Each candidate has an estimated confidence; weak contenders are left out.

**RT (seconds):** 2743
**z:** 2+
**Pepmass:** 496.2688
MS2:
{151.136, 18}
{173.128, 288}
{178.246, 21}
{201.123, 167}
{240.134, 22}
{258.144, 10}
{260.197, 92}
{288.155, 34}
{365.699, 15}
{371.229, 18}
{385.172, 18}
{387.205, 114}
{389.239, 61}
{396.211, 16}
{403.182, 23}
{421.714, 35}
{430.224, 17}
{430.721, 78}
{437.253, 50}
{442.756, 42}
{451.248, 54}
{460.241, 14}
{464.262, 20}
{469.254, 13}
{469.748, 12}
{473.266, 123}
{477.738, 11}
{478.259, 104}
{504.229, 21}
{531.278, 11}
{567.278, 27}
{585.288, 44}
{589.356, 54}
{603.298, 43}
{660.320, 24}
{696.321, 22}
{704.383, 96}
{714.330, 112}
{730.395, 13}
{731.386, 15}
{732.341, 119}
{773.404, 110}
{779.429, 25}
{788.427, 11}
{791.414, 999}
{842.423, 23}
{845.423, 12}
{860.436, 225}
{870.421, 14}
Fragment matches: {"y_2": 260.197, "y_3": 389.239, "y_5": 589.356, "y_6": 704.383, "y_7": 791.414, "y_7^2": 396.211, "b_2": 201.123, "b_3": 288.155, "b_4": 403.182, "b_5": 504.229, "b_6": 603.298, "b_7": 732.341, "b_8": 860.436, "b_8^2": 430.721, "y_3-18": 371.229, "y_7-18": 773.404, "y_7-18^2": 387.205, "b_4-18": 385.172, "b_6-18": 585.288, "b_7-18": 714.330, "b_8-18": 842.423, "b_8-18^2": 421.714, "a_2": 173.128, "EK-18 internal": 240.134, "EK internal": 258.144}
Hits:
- SLSDTVEKL | 0.99
Mods: none
Formula: C42H74N10O17
Matched intensity: 80%
Bond coverage: 7 of 8
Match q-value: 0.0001
Species: Homo sapiens
Measured neutral mass: 990.523 Da
Residues whose order the peaks leave open: S1-L2

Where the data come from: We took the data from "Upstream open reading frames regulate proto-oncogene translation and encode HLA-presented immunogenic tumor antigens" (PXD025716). The sample analysed here came from Homo sapiens. Recorded for this sample: material: CD34-enriched hematopoietic progenitor cells from mobilized blood; clinical group: benign (no hematological malignancy); extract: HLA class I peptides (W6/32 immunoaffinity); method: nano-LC-MS/MS, Orbitrap Fusion Lumos, CID, positive. No protease was used to prepare these peptides. The fragmentation method was CID.